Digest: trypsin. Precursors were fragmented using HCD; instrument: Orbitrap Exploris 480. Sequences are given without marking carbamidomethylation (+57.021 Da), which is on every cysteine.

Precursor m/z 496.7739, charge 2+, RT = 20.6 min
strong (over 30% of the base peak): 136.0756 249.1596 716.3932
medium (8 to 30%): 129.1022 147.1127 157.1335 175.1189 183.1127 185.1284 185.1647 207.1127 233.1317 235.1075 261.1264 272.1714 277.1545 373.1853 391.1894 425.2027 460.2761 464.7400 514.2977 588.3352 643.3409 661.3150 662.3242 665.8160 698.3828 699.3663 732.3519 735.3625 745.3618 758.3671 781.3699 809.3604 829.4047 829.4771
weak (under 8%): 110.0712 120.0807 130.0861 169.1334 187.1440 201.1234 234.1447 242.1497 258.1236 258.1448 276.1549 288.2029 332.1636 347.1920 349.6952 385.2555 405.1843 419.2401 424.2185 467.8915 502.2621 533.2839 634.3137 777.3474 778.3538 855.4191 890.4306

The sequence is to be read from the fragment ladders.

The precursor ion at m/z 496.7739 carries charge 2+, so its neutral mass is 991.533 Da.

y ladder as read from the C-terminus, with water plus a proton (19.018) as the base:
y1 147.1127: +128.0949 = K
y2 276.1549: +129.0422 = E
y3 347.1920: +71.0371 = A
y4 460.2761: +113.0841 = L/I
y5 588.3352: +128.0591 = Q
y6 716.3932: +128.0580 = Q
y7 829.4771: +113.0839 = L/I
How far from the last y ion to MH+? 163.06 = Y

Peptide matched to the spectrum: YLQQLAEK, computed mass 991.534 Da. The masses do not tell L from I, so that choice is not read from the ladders.

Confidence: 99%
Fragment ions: y(1) = 147.1127, y(2) = 276.1549, y(3) = 347.1920, y(4) = 460.2761, y(5) = 588.3352, y(6) = 716.3932, y(7) = 829.4771, b(2) = 277.1545, y(1)-H2O = 129.1022, y(1)-NH3 = 130.0861, y(2)-H2O = 258.1448, y(6)-H2O = 698.3828, y(6)-NH3 = 699.3663, y(6)-H2O^2 = 349.6952, b(7)-NH3 = 829.4047, a(2) = 249.1596, internal LA-CO = 157.1335, internal LA = 185.1284, internal LQ = 242.1497, imm Y = 136.0756